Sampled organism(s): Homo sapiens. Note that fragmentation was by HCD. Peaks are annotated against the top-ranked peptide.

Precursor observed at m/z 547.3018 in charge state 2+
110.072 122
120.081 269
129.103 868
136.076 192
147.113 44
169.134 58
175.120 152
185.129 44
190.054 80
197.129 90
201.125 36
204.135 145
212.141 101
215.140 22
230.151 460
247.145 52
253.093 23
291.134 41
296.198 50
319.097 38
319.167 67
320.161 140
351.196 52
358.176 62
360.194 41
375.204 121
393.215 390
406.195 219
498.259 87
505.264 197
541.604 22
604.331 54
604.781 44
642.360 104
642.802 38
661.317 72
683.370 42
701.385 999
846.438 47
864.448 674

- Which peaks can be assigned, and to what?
  - y1 +K, 147.113
- y2 +G, 204.135
- y4 +SD, 406.195
- y5 +V, 505.264
- y6 +V, 604.331
- y7 +P, 701.385
- y7++, 351.196
- y8 +Y, 864.448
- b2 +TK, 230.151
- b3 +Y, 393.215
- y1-H2O, 129.103
- y7-H2O, 683.370
- y8-H2O, 846.438
- b2-H2O, 212.141
- b3-H2O, 375.204
- int. PV-CO, 169.134
- int. PV, 197.129
- int. PVV, 296.198
- int. YPV, 360.194
- int. PVVSD, 498.259
- immonium Y, 136.076

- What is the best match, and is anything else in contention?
  - TKYPVVSDGK	confident, 99%